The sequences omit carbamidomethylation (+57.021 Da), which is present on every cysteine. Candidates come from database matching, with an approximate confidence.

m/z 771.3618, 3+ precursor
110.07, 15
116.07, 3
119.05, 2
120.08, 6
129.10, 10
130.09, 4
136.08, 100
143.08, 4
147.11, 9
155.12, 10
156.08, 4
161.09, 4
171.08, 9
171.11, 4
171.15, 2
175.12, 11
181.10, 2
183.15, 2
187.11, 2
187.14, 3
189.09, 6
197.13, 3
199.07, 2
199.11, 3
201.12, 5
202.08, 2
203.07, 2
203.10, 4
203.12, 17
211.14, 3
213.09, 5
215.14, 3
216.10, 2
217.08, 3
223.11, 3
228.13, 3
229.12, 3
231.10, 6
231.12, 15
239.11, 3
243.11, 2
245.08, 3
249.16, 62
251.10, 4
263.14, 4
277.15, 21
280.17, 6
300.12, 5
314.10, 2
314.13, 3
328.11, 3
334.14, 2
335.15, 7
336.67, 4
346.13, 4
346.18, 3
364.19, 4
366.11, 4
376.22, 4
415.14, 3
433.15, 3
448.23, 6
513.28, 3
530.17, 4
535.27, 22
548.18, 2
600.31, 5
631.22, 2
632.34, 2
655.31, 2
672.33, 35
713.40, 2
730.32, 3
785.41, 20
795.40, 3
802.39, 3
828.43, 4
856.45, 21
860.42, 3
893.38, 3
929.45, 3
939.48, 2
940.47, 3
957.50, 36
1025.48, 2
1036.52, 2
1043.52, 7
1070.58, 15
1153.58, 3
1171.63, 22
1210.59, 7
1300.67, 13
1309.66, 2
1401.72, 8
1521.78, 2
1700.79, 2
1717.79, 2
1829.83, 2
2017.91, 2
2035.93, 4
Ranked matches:
  LYSTEDSDTETLTAIHSLCR [confident]
Explained intensity: 70% | Bonds covered: 15 of 19 | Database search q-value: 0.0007 | Order not fixed by the main ion series: L1-Y2, T4-D6, S7-D8
Marked peaks: 136.08 imm Y, 249.16 a2, 957.50 y8, 672.33 y5, 1171.63 y10, 535.27 y4, 856.45 y7, 277.15 b2, 785.41 y6, 110.07 imm H, 1070.58 y9, 1300.67 y11, 175.12 y1, 171.08 int. ST-H2O, 1401.72 y12, 335.15 y2, 189.09 int. ST, 231.10 int. TE, 448.23 y3, 201.12 int. SL, 213.09 int. TE-H2O, 251.10 int. YS, 203.10 int. TE-CO, 364.19 b3, 161.09 int. ST-CO, 336.67 y5^2+, 2035.93 y18, 346.13 int. TED, 433.15 int. STED, 802.39 y14^2+, 328.11 int. TED-H2O, 940.47 y8-NH3, 187.14 int. TL-CO, 245.08 int. ED, 217.08 int. DT, 346.18 b3-H2O, 215.14 int. TL, 223.11 int. YS-CO, 197.13 int. TL-H2O, 203.07 int. DS, 939.48 y8-H2O, 199.07 int. DT-H2O, 2017.91 y18-H2O, 1700.79 y15-H2O, 1829.83 y16-H2O

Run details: The study's record names Spodoptera frugiperda and Trichoplusia ni. Conditions of this sample: strain: Sf21; material: cells; extract: tryptic peptides, high pH reversed-phase prefractionated; method: MaxQuant Andromeda peak list, HCD FTMS. The proteins had been digested by trypsin. Note that fragments of known charge are reported as if singly charged.